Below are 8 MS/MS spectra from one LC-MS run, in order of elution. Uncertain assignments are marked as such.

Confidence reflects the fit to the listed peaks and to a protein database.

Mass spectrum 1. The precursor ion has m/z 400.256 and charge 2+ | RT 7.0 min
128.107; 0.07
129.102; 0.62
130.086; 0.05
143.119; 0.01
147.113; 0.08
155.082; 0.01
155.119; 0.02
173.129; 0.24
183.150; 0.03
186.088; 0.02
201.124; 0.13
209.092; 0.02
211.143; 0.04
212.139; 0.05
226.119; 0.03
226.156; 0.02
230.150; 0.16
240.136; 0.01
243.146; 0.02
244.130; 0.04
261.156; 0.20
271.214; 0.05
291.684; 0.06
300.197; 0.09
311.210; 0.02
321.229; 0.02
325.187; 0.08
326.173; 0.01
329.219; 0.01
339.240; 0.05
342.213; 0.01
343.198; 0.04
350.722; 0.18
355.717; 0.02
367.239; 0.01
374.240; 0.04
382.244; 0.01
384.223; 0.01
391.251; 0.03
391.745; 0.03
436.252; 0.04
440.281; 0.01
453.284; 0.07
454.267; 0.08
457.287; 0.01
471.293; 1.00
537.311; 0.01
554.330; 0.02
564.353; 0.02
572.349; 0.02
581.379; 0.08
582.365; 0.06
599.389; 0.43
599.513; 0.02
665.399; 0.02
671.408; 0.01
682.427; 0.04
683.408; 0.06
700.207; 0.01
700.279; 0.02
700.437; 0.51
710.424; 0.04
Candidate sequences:
#1 VTKPINK (0.99)
Backbone bonds with an ion: 6 of 6; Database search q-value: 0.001; Precursor neutral mass: 798.497 Da
What each peak is: 147.11 y1+ | 261.16 y2+ | 374.24 y3+ | 471.29 y4+ | 599.39 y5+ | 300.20 y5++ | 700.44 y6+ | 350.72 y6++ | 201.12 b2+ | 329.22 b3+ | 129.10 y1-H2O+ | 130.09 y1-NH3+ | 243.15 y2-H2O+ | 244.13 y2-NH3+ | 453.28 y4-H2O+ | 454.27 y4-NH3+ | 582.37 y5-NH3+ | 291.68 y5-NH3++ | 682.43 y6-H2O+ | 683.41 y6-NH3+ | 311.21 b3-H2O+ | 173.13 a2+ | 391.25 precursor-H2O++ | 391.75 precursor-NH3++ | 183.15 int. PI-CO | 211.14 int. PI | 212.14 int. TK-H2O | 226.16 int. KP | 230.15 int. TK | 325.19 int. PIN | 339.24 int. KPI

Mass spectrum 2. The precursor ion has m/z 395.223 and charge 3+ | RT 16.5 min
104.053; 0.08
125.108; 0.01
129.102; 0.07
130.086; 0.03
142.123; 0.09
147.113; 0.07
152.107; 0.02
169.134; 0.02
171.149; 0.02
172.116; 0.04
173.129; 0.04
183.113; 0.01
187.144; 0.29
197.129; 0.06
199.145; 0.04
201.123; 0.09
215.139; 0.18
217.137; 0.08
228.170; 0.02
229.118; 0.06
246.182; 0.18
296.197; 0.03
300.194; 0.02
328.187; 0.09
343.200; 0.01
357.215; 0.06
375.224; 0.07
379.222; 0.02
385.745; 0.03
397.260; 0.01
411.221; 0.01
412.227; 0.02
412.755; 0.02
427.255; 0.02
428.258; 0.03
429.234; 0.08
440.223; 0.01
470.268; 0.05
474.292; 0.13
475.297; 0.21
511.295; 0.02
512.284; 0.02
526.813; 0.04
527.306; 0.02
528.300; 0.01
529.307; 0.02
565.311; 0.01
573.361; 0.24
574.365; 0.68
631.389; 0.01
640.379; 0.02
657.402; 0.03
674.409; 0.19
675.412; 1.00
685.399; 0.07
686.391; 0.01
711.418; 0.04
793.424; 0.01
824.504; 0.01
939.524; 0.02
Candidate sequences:
#1 MIDLAKDHLK (0.90)
Backbone bonds with an ion: 8 of 9; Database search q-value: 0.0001; Precursor neutral mass: 1182.647 Da
What each peak is: 147.11 y1+ | 397.26 y3+ | 512.28 y4+ | 640.38 y5+ | 711.42 y6+ | 824.50 y7+ | 412.76 y7++ | 939.52 y8+ | 470.27 y8++ | 526.81 y9++ | 129.10 y1-H2O+ | 130.09 y1-NH3+ | 217.14 a2+ | 104.05 M immonium

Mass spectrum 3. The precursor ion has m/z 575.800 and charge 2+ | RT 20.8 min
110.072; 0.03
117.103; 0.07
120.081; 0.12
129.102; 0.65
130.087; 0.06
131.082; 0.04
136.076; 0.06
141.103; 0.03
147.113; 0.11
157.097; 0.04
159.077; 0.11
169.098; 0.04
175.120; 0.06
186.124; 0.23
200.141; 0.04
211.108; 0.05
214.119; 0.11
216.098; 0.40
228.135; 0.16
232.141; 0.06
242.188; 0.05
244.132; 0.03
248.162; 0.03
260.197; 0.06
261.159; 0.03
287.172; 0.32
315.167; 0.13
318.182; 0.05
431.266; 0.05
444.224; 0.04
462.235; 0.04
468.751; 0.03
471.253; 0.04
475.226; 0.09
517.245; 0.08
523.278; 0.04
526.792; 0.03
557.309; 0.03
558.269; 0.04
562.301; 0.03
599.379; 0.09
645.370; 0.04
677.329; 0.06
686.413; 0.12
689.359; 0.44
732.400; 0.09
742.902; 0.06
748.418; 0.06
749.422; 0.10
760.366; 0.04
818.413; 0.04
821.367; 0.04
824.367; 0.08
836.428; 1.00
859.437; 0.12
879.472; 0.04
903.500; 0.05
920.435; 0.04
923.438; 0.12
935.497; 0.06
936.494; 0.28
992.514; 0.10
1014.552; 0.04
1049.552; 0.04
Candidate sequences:
#1 TGGVFLTNEGR (0.99)
Backbone bonds with an ion: 7 of 10; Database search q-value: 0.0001; Precursor neutral mass: 1149.585 Da
What each peak is: 175.12 y1+ | 232.14 y2+ | 475.23 y4+ | 689.36 y6+ | 836.43 y7+ | 935.50 y8+ | 992.51 y9+ | 159.08 b2+ | 216.10 b3+ | 315.17 b4+ | 462.24 b5+ | 558.27 y5-H2O+ | 818.41 y7-H2O+ | 444.22 b5-H2O+ | 557.31 b6-H2O+ | 131.08 a2+ | 287.17 a4+ | 129.10 int. GV-CO | 157.10 int. GV | 214.12 int. GGV | 261.16 int. FL | 120.08 F immonium
Probably co-isolated: VQVM(ox)DMLGNK (2+, m/z 575.78): 147.11 y1+ | 228.14 b2+ | 562.30 y5+ | 677.33 y6+ | 824.37 y7+ | 923.44 y8+

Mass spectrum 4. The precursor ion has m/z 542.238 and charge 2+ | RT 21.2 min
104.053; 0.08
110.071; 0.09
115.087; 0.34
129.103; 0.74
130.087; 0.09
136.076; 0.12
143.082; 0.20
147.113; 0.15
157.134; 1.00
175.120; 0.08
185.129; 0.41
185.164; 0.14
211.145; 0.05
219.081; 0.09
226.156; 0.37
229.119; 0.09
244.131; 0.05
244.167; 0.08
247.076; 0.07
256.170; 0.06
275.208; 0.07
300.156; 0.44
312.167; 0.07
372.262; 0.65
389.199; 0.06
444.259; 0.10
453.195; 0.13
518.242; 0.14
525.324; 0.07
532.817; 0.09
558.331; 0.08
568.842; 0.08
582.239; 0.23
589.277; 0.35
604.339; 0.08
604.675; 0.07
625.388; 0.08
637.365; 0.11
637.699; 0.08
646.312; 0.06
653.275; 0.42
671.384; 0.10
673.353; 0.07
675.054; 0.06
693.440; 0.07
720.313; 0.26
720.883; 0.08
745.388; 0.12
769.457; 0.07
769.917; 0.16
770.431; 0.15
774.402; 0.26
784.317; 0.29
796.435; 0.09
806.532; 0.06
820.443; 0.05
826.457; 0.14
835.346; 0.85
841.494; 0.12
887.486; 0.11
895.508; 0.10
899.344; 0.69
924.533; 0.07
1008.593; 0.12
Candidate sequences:
#1 ALDMAEMM(ox)R (0.50)
#2 ALDMAEM(ox)MR (0.45)
The fragments leave the site open.
Precursor neutral mass: 1082.461 Da
What each peak is under the best match: 175.12 y1+ | 453.20 y3+ | 582.24 y4+ | 653.28 y5+ | 784.32 y6+ | 899.34 y7+ | 185.13 b2+ | 300.16 b3+ | 389.20 y3-CH4SO+ | 518.24 y4-CH4SO+ | 589.28 y5-CH4SO+ | 835.35 y7-CH4SO+ | 157.13 a2+ | 104.05 M immonium
Probably co-isolated: AALVLRGPGLSDKITDADPKK (4+, m/z 542.07): 143.08 b2+ | 147.11 y1+ | 275.21 y2+ | 372.26 y3+ | 673.35 y6+ | 774.40 y7+ | 887.49 y8+

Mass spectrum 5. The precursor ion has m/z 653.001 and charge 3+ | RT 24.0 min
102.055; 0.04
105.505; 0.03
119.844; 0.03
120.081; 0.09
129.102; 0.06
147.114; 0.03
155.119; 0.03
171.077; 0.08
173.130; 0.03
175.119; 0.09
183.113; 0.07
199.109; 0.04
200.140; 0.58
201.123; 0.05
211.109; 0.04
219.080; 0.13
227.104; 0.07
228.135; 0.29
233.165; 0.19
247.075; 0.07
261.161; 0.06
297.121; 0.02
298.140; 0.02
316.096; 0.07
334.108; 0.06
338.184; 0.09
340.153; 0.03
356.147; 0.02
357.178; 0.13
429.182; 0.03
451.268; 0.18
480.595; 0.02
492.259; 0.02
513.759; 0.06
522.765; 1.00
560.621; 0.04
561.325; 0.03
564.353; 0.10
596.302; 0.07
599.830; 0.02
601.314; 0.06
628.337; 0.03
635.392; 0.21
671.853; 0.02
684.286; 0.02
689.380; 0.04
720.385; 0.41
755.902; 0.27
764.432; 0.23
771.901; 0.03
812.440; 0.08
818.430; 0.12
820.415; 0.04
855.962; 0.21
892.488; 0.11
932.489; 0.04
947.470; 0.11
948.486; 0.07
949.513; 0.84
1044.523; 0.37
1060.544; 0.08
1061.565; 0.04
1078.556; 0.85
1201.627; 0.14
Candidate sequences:
#1 DMSLAPSGHLKMEWAKR (0.99)
Backbone bonds with an ion: 10 of 16; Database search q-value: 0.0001; Precursor neutral mass: 1955.981 Da
What each peak is: 175.12 y1+ | 689.38 y5+ | 820.42 y6+ | 599.83 y9++ | 628.34 y10++ | 671.85 y11++ | 720.39 y12++ | 755.90 y13++ | 812.44 y14++ | 855.96 y15++ | 247.08 b2+ | 334.11 b3+ | 316.10 b3-H2O+ | 429.18 b4-H2O+ | 219.08 a2+ | 102.06 E immonium
Probably co-isolated: NLEGQEAIIYR (2+, m/z 653.35): 228.14 b2+ | 338.18 y2+ | 357.18 b3+ | 451.27 y3+ | 564.35 y4+ | 635.39 y5+ | 764.43 y6+ | 892.49 y7+ | 949.51 y8+ | 1078.56 y9+

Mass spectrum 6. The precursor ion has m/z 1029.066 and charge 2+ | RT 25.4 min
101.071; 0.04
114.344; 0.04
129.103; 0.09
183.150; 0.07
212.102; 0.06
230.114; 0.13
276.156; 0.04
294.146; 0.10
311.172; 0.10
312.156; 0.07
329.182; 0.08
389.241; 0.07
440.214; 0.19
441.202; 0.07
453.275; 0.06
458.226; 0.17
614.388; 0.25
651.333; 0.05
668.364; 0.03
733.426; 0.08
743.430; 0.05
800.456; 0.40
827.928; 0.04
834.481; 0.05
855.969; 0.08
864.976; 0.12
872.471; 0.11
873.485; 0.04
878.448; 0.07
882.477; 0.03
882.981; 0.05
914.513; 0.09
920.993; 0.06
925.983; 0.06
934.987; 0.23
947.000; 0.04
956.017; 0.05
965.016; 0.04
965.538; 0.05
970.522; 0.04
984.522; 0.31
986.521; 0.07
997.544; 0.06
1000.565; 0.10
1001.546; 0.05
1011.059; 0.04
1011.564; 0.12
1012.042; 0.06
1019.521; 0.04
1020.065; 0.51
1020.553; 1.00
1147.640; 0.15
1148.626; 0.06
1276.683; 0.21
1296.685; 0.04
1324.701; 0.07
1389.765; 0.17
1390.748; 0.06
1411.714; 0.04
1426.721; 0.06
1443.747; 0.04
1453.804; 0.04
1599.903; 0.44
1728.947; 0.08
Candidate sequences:
#1 QTVEPIIEFKEEPKIEK (0.99)
Backbone bonds with an ion: 13 of 16; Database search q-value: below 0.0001; Precursor neutral mass: 2056.117 Da
What each peak is: 276.16 y2+ | 389.24 y3+ | 614.39 y5+ | 743.43 y6+ | 872.47 y7+ | 1000.57 y8+ | 1147.64 y9+ | 1276.68 y10+ | 1389.77 y11+ | 1599.90 y13+ | 800.46 y13++ | 1728.95 y14+ | 864.98 y14++ | 914.51 y15++ | 230.11 b2+ | 329.18 b3+ | 458.23 b4+ | 668.36 b6+ | 1443.75 b12+ | 956.02 b16++ | 129.10 y1-H2O+ | 855.97 y14-H2O++ | 212.10 b2-H2O+ | 311.17 b3-H2O+ | 312.16 b3-NH3+ | 440.21 b4-H2O+ | 441.20 b4-NH3+ | 651.33 b6-NH3+ | 1296.69 b11-H2O+ | 1426.72 b12-NH3+ | 882.48 b15-H2O++ | 882.98 b15-NH3++ | 947.00 b16-H2O++ | 101.07 a1+ | 1020.07 precursor-H2O++ | 1020.55 precursor-NH3++ | 453.28 int. EPII

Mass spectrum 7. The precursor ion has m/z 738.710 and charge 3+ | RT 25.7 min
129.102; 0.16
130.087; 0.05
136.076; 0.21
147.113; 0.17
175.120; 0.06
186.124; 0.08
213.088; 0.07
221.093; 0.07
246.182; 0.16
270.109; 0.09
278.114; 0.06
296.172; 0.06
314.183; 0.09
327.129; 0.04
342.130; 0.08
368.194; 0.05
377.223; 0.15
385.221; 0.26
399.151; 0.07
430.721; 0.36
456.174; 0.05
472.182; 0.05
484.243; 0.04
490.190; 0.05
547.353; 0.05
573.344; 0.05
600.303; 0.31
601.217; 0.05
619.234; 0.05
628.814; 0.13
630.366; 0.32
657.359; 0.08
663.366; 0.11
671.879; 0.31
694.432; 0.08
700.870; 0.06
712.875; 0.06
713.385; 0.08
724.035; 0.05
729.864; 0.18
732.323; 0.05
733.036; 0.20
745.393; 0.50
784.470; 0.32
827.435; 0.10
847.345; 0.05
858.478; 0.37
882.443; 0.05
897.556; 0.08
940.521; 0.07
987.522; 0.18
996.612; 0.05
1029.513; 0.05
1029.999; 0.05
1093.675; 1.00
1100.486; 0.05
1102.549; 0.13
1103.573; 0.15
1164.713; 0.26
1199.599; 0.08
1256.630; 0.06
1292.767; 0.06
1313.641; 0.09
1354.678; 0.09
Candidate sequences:
#1 RNENTPVAILMDGTRENQR (0.60)
Precursor neutral mass: 2213.108 Da
What each peak is: 175.12 y1+ | 430.72 y7++ | 1029.51 y18++ | 882.44 b8+ | 1354.68 b12+ | 733.04 precursor-NH3+++
Probably co-isolated: YGGPDEIDGPVMVK (2+, m/z 738.86): 147.11 y1+ | 221.09 b2+ | 246.18 y2+ | 278.11 b3+ | 377.22 y3+ | 573.34 y5+ | 619.23 b6+ | 630.37 y6+ | 732.32 b7+ | 745.39 y7+ | 847.35 b8+ | 858.48 y8+ | 987.52 y9+ | 1100.49 b11+ | 1102.55 y10+ | 1199.60 y11+ | 1256.63 y12+ | 1313.64 y13+

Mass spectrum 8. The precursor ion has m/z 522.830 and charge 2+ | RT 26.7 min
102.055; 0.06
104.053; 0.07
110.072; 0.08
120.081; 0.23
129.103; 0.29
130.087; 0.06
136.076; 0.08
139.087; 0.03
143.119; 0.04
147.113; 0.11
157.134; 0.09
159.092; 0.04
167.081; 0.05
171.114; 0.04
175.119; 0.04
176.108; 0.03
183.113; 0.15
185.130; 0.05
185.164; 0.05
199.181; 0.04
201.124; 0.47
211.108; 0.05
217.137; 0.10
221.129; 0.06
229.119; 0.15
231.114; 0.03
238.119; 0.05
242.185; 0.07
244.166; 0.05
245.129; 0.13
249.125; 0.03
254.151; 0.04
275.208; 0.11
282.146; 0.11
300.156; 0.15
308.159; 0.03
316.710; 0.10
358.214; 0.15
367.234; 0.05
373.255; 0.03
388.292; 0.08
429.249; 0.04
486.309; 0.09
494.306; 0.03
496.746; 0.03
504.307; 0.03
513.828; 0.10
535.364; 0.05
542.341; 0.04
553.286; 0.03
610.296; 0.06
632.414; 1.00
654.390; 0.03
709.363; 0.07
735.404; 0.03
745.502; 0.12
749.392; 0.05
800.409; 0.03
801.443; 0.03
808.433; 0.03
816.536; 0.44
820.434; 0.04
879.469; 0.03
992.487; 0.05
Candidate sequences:
#1 EVALPFIKK (0.99)
Backbone bonds with an ion: 7 of 8; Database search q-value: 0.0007; Precursor neutral mass: 1043.645 Da
What each peak is: 147.11 y1+ | 275.21 y2+ | 388.29 y3+ | 535.36 y4+ | 632.41 y5+ | 316.71 y5++ | 745.50 y6+ | 373.26 y6++ | 816.54 y7+ | 229.12 b2+ | 300.16 b3+ | 129.10 y1-H2O+ | 130.09 y1-NH3+ | 211.11 b2-H2O+ | 282.15 b3-H2O+ | 102.06 a1+ | 201.12 a2+ | 143.12 int. VA-CO | 157.13 int. AL-CO | 171.11 int. VA | 185.13 int. AL | 242.19 int. IK | 245.13 int. PF | 358.21 int. LPF | 429.25 int. ALPF | 486.31 int. PFIK | 120.08 F immonium

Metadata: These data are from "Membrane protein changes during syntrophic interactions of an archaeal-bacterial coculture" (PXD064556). Species in the dataset: Nitratidesulfovibrio vulgaris str. Hildenborough and Methanococcus maripaludis S2. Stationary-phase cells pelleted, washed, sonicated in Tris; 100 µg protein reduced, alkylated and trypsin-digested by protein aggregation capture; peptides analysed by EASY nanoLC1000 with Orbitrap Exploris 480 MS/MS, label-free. Sample details: treatment: monoculture; material: whole cells; medium: CCMA medium, anaerobic, 37 °C; time: stationary phase. Proteolysis was carried out with trypsin. Peptides were fragmented with HCD and the spectra were recorded on Orbitrap Exploris 480.